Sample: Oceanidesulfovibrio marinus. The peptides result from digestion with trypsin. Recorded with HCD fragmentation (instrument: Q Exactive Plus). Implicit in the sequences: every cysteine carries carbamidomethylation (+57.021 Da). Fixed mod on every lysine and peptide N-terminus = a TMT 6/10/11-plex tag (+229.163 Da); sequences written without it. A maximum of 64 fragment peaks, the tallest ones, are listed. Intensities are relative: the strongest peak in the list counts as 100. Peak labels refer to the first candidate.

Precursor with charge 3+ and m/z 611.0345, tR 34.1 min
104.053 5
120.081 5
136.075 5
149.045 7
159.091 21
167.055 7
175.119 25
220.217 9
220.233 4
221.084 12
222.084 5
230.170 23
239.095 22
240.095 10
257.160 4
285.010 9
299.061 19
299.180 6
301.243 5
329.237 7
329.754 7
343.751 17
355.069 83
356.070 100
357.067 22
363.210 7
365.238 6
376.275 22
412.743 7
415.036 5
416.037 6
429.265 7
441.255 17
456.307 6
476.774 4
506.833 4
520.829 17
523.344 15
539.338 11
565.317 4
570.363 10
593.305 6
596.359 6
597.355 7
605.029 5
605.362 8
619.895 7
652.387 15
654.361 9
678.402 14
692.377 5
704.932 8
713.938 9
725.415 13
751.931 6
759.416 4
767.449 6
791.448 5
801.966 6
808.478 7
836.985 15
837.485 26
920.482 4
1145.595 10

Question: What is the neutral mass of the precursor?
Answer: 1830.082 Da = 3 × (m/z − 1.00728).

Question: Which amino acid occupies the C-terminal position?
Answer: Arginine, symbol R.

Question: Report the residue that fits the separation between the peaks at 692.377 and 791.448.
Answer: Taking the difference yields 99.071, in agreement with valine (V), residue mass 99.068.

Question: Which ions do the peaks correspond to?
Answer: 175.119 = y1 | 230.170 = intact tag | 520.829 = b5++ | 343.751 = b2++ | 570.363 = b6++ | 1145.595 = y10 | 713.938 = b9++ | 605.362 = precursor-NH3+++ | 704.932 = b9-H2O++ | 619.895 = b7++ | 329.237 = b1 | 751.931 = y11++ | 593.305 = y5 | 456.307 = b4++ | 104.053 = Imm-M | 301.243 = a1 | 605.029 = precursor-H2O+++ | 692.377 = y6 | 791.448 = y7 | 257.160 = y2-NH3 | 920.482 = y8

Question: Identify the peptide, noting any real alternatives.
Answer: VKPQEVVSTMVR
Estimated probability: 0.99
Probable second peptide in the scan: AQPAQVGAAGVEFK (3+, m/z 611.02): 376.275 = y1 | 429.265 = b2 | 523.344 = y2 | 597.355 = b4 | 652.387 = y3 | 725.415 = b5 | 808.478 = y5